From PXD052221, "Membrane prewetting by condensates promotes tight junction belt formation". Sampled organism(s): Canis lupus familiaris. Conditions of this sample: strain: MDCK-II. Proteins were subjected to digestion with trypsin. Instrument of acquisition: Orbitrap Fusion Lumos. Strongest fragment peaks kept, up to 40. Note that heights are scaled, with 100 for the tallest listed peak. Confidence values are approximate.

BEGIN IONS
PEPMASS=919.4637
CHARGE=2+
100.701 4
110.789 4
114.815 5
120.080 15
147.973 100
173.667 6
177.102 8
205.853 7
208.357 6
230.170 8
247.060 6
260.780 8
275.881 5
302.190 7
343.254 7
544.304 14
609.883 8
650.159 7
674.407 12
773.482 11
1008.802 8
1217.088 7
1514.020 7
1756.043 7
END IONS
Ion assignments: 120.08 imm(F); 230.17 whole tag; 343.25 b1; 674.41 b4; 773.48 b5
Suggested sequence: [TMT6plex]-LLM[Oxidation]AVENAQGFEGVD (prob. 0.60)